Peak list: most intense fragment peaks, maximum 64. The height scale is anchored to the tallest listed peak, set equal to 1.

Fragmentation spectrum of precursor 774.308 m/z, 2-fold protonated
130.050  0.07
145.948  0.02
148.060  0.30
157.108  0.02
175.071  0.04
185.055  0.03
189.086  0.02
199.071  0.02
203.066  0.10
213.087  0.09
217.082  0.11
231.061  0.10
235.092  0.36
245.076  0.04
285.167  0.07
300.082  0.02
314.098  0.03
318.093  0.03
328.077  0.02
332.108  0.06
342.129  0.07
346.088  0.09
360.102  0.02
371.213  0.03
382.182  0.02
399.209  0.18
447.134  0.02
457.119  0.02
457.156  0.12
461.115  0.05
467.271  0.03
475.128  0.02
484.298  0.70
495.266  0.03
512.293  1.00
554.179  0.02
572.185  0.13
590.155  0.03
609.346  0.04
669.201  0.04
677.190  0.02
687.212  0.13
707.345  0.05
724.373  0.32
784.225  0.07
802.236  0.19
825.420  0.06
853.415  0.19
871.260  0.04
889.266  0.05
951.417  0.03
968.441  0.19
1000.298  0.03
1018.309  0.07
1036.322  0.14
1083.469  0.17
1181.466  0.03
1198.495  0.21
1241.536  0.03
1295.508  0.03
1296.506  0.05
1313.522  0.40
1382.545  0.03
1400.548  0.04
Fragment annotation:
148.06	y1+
235.09	y2+
1036.32	y9+
285.17	b2+
399.21	b3+
512.29	b4+
609.35	b5+
724.37	b6+
853.42	b7+
968.44	b8+
1083.47	b9+
1198.50	b10+
1313.52	b11+
1400.55	b12+
130.05	y1-H2O+
217.08	y2-H2O+
332.11	y3-H2O+
447.13	y4-H2O+
677.19	y6-H2O+
1018.31	y9-H2O+
382.18	b3-NH3+
495.27	b4-NH3+
707.35	b6-NH3+
951.42	b8-NH3+
1181.47	b10-NH3+
1295.51	b11-H2O+
1296.51	b11-NH3+
1382.55	b12-H2O+
371.21	a3+
484.30	a4+
825.42	a7+
175.07	internal DS-CO
185.06	internal DS-H2O
203.07	internal DS
213.09	internal PD
231.06	internal DD
245.08	internal DE
300.08	internal DDS-H2O
318.09	internal DDS
342.13	internal PDE
346.09	internal DDD
360.10	internal DED
457.16	internal PDED
461.12	internal DDDD
475.13	internal DEDD
572.19	internal PDEDD
687.21	internal PDEDDD
Peptide: RQNLPDEDDDDSE (almost certain, 99%)
Elemental formula: C59H90N18O31 | Theoretical neutral mass: 1546.6019 Da | Intensity explained: 90% | Bonds covered: 11 of 12 | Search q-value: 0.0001

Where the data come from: Sample: Marchantia polymorpha. For digestion, trypsin was used. Instrument: Orbitrap Exploris 480, HCD.